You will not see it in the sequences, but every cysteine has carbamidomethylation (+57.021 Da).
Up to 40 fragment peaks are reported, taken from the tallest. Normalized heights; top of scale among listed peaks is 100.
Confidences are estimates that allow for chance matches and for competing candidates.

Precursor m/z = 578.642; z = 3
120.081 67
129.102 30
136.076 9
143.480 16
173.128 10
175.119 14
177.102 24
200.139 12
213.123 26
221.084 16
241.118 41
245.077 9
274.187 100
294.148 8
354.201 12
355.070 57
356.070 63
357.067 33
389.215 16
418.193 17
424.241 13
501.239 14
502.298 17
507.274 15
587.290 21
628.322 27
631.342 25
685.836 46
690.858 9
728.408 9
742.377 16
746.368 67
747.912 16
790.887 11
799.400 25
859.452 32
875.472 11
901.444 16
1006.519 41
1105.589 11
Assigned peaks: y1 +R at 175.12 | y2 +V at 274.19 | y3 +D at 389.22 | y4 +I at 502.30 | y5 +E at 631.34 | y6 +D at 746.37 | y7 +L at 859.45 | y8 +F at 1006.52 | y9 +V at 1105.59 | y11^2 +M[Oxidation]K at 690.86 | b2 +[Delta:H(2)C(2)]-VD at 241.12 | b3 +L at 354.20 | b4 +M[Oxidation] at 501.24 | b6 +KV at 728.41 | b7 +F at 875.47 | a2 at 213.12 | int. DE at 245.08 | F immonium at 120.08
What it could be:
1. [Delta:H(2)C(2)]-VDLM[Oxidation]KVFLDEIDVR | 90%
Calculated monoisotopic mass: 1732.9070 Da
Intensity explained: 51%
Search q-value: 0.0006
Species: Caenorhabditis elegans
Order not fixed by the main ion series: V1-D2

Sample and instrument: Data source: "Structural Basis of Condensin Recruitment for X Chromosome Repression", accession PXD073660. The sample originates from Caenorhabditis elegans. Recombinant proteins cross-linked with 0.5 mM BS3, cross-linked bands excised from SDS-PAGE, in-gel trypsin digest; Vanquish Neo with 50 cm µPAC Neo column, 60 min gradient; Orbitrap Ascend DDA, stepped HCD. Sample details: treatment: BS3 cross-linking; dose: 0.5 mM BS3; extract: in-gel trypsin digest of cross-linked bands. The peptides come from proteins digested with trypsin. MS/MS acquired on Orbitrap Ascend.